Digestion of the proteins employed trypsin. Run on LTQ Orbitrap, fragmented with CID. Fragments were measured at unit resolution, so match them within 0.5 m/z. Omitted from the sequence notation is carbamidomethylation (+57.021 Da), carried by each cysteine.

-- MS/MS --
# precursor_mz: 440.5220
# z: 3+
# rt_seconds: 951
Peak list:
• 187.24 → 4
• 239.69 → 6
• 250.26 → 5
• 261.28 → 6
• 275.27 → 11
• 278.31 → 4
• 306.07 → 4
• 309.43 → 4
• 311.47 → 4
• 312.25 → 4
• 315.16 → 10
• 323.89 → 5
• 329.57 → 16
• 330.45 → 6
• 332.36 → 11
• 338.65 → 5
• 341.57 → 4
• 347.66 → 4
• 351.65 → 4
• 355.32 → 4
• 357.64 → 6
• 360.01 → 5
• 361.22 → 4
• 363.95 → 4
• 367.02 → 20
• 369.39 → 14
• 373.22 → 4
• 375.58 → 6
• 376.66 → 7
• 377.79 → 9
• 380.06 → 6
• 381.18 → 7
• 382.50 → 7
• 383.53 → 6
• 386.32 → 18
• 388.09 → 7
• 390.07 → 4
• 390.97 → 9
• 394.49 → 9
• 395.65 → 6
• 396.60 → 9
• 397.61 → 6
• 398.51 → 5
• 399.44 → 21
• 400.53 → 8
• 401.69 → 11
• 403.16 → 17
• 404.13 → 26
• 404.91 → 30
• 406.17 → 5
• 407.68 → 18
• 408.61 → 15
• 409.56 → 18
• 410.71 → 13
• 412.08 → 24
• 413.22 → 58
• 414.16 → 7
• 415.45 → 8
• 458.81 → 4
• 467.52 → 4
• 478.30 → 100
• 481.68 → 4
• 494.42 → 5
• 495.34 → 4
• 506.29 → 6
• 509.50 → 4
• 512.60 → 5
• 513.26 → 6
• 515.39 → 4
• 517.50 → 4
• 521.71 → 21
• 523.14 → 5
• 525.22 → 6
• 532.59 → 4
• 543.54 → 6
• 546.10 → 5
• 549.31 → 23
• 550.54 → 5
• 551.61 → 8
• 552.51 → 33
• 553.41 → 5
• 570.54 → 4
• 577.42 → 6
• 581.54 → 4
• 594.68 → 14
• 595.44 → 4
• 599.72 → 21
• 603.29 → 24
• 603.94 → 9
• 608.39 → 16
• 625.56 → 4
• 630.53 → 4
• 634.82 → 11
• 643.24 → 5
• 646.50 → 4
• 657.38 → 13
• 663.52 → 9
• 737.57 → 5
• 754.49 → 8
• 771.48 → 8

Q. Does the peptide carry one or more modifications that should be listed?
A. No modifications to list.

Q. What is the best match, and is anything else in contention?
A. NYHLENAGCNK - 98%

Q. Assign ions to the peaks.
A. y4 478.30 | y10 2+ 603.29 | y5 549.31 | b6 2+ 386.32 | b5 2+ 329.57 | b5 657.38 | y6 2+ 332.36 | y5 2+ 275.27 | y6 663.52 | b6 771.48 | b2 278.31

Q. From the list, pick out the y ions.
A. y4, y5, y6 and y10.

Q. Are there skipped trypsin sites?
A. The peptide contains none.

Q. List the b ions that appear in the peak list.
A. b2, b5 and b6.

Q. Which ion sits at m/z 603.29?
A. m/z 603.29 is due to y10 2+, that is, the last 10 residues (YHLENAGCNK), charge 2+.